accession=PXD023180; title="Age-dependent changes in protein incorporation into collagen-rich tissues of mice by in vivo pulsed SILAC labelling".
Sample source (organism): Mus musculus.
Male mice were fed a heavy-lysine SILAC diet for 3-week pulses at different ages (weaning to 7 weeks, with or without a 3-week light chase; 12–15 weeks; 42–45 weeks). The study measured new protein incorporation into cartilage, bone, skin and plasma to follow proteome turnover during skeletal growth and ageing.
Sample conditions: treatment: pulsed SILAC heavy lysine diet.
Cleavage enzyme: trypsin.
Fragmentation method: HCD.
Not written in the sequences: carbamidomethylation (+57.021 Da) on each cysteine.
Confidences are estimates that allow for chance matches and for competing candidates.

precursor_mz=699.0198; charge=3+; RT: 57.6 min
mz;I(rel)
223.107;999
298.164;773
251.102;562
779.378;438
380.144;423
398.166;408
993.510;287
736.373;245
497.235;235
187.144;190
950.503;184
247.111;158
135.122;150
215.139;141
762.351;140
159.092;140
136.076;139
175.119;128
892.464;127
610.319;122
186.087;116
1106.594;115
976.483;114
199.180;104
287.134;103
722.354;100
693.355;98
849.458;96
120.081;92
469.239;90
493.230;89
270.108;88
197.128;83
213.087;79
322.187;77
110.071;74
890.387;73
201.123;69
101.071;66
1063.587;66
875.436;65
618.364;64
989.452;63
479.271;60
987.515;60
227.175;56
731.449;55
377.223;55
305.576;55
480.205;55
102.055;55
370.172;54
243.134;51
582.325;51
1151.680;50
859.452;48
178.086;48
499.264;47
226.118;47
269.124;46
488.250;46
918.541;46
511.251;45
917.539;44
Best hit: SYELPDGQVITIGNER(+0.98)FR (probable)
Elemental formula: C92H143N25O31 | Precursor mass error: -0.3 ppm | Cleavages seen: 12 of 17 | Observed mass: 2094.038 Da | Residues the ladder does not order: S1-Y2, P5-Q8, N14-E15
Identified fragments: 101.07 Q immonium | 102.06 E immonium | 120.08 F immonium | 136.08 Y immonium | 175.12 y1 | 186.09 GQ internal | 187.14 IT-CO internal | 197.13 IT-H2O internal | 213.09 PD internal | 215.14 IT internal | 223.11 a2 | 243.13 EL internal | 251.10 b2 | 269.12 ER(+0.98)-H2O internal | 270.11 PDG internal | 287.13 ER(+0.98) internal | 322.19 y2 | 380.14 b3 | 398.17 PDGQ internal | 479.27 y3 | 488.25 y8-H2O^2 | 493.23 b4 | 497.24 PDGQV internal | 610.32 PDGQVI internal | 722.35 y5 | 762.35 y6-NH3 | 779.38 y6 | 849.46 y15-H2O^2 | 875.44 y7-NH3 | 890.39 b8 | 892.46 y7 | 976.48 y8-NH3 | 989.45 b9 | 993.51 y8 | 1106.59 y9